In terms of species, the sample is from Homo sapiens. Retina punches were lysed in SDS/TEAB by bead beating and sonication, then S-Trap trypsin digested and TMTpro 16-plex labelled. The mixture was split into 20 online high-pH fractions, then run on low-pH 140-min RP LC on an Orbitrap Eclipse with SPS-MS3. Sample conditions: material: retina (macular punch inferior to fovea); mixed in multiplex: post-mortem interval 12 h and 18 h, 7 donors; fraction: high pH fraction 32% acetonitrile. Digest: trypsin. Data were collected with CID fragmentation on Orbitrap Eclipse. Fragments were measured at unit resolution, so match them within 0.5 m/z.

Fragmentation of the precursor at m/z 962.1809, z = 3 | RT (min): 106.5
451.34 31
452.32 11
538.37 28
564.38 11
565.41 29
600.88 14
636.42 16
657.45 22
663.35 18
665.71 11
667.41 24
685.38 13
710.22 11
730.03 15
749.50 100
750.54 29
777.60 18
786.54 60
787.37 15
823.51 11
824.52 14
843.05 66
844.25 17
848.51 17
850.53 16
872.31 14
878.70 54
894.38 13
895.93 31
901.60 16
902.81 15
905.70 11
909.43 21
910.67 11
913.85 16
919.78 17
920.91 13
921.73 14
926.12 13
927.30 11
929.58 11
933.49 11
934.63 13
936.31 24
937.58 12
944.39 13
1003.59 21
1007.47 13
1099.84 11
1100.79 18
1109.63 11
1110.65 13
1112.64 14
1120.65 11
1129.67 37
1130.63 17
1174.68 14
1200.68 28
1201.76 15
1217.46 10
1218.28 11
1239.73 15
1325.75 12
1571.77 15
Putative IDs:
- [TMTpro]-FLAITTDC[Trioxidation]LQILAYGNQESK[TMTpro]	0.85
Modifications: a TMTpro tag on the N-terminus, trioxidation on C8 and a TMTpro tag on K20; Elemental formula: C115[13C]14H208N26[15N]4O41S; Monoisotopic mass: 2883.5185 Da; Share of listed intensity explained: 53%; Cleavages seen: 12 of 19; Measured neutral mass: 2883.521 Da; Order taken from the database: F1-L2, T6-Q10, Y14-G15, N16-Q17
Peak annotations:
m/z 451.34: y1
m/z 538.37: y2
m/z 565.41: b2
m/z 600.88: y8(2+)
m/z 636.42: b3
m/z 657.45: y9(2+)
m/z 667.41: y3
m/z 730.03: b10(2+)
m/z 749.50: b4
m/z 750.54: b4 M+1
m/z 786.54: b11(2+)
m/z 843.05: b12(2+)
m/z 850.53: b5
m/z 878.70: b13(2+)
m/z 909.43: y5
m/z 1100.79: b17-H2O(2+)
m/z 1109.63: b17(2+)
m/z 1129.67: y7
m/z 1130.63: y7 M+1
m/z 1200.68: y8
m/z 1201.76: y8 M+1
m/z 1571.77: b11